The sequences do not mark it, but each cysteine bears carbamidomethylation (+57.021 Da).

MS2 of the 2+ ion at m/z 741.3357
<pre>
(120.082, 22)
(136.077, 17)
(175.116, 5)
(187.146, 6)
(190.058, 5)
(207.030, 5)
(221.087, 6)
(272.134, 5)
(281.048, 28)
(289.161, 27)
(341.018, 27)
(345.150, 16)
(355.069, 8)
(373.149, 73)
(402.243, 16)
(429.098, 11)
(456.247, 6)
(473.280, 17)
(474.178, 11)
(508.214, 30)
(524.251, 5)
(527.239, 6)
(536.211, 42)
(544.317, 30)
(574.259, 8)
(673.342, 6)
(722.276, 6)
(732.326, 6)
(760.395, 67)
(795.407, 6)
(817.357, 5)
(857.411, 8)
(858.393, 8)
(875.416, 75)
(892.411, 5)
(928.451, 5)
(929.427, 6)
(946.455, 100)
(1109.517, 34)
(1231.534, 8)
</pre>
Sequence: [-17.0265]-QNFYADSEAAINR
Confidence: 99%
Formula: C64H92N18O23
Precursor neutral mass: 1480.657 Da
Ion assignments:
m/z 946.455: y(9)
m/z 875.416: y(8)
m/z 373.149: b(3)
m/z 760.395: y(7)
m/z 536.211: b(4)
m/z 1109.517: y(10)
m/z 544.317: y(5)
m/z 508.214: a(4)
m/z 289.161: y(2)
m/z 120.082: immonium F
m/z 473.280: y(4)
m/z 136.077: immonium Y
m/z 345.150: a(3)
m/z 402.243: y(3)
m/z 857.411: y(8)-H2O
m/z 858.393: y(8)-NH3
m/z 722.276: b(6)
m/z 732.326: p-H2O 2+
m/z 929.427: y(9)-NH3
m/z 175.116: y(1)
m/z 272.134: y(2)-NH3
m/z 928.451: y(9)-H2O

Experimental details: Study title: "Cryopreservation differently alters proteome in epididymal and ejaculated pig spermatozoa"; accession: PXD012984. Origin (species): Sus scrofa domesticus. The study compares the proteome of fresh and frozen-thawed boar spermatozoa taken from the cauda epididymis and from the ejaculate of the same boars, which differ in how well they survive freezing. Four sperm sources (fresh and frozen-thawed, epididymal and ejaculated) were quantified by SWATH with three technical replicates each. Experimental condition: material: spermatozoa. The proteins underwent trypsin digestion. What were the spectra measured on? TripleTOF 5600.